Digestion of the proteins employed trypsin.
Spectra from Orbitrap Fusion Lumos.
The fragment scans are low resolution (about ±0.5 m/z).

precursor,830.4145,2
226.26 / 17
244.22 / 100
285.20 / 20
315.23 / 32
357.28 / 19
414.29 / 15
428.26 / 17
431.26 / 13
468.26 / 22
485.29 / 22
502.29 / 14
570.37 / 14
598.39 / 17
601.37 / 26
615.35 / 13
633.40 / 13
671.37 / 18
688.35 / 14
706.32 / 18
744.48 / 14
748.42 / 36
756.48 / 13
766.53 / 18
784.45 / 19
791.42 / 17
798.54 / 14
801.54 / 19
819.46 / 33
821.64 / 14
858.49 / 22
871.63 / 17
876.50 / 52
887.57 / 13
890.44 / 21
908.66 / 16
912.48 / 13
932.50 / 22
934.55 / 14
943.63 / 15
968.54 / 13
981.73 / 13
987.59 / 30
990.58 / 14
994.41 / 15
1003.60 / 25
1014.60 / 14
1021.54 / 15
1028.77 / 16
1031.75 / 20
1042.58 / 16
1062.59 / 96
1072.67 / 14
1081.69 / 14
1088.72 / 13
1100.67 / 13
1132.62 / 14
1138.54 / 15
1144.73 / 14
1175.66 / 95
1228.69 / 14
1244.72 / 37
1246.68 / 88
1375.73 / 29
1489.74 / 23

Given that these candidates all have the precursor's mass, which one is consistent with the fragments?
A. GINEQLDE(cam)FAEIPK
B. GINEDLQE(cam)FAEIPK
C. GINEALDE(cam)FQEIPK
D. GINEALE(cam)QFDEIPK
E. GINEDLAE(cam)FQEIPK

D, that is, GINEALE(cam)QFDEIPK. Counting the matched b and y ions gives 10 for A, 10 for B, 13 for C, 18 for D and 9 for E.

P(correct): 90%
Annotated peaks:
mz,ion
244.22,y2
357.28,y3
601.37,y5
748.42,y6
876.50,y7
1062.59,y8
1175.66,y9
1246.68,y10
1375.73,y11
688.35,y11(2+)
1489.74,y12
285.20,b3
414.29,b4
485.29,b5
598.39,b6
784.45,b7
912.48,b8
226.26,y2-H2O
858.49,y7-H2O
1228.69,y10-H2O
468.26,b5-NH3
1042.58,b9-NH3
570.37,a6
756.48,a7
821.64,p-H2O(2+)